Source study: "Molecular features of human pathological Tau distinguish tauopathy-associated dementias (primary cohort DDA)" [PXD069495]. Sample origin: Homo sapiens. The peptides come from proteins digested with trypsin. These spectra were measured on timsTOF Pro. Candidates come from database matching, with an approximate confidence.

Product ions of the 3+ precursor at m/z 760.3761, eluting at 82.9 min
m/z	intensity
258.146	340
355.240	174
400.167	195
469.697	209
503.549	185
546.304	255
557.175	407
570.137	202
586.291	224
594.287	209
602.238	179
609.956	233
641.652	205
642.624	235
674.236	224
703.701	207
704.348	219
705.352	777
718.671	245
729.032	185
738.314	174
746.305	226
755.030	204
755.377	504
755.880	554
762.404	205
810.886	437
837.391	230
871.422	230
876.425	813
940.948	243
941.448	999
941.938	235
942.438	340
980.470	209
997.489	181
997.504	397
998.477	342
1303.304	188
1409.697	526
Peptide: DGLLENQTPEFFQDVC[Propionamide]KPK
Confidence: fairly confident, 90%
Molecular formula: C101H155N25O33S
Protein's organism: Homo sapiens
Measured neutral mass: 2278.106 Da
Stretches of unproven order: D1-L3, N6-Q7, P9-V15, C16-K19
Assignments: {"876.43": "y14(2+)", "755.88": "y12(2+) isotope", "755.38": "y12(2+)", "810.89": "y13-17(2+)", "258.15": "a3", "546.30": "y4", "940.95": "y15(2+)", "871.42": "b8", "997.49": "y16(2+)", "355.24": "y3-17"}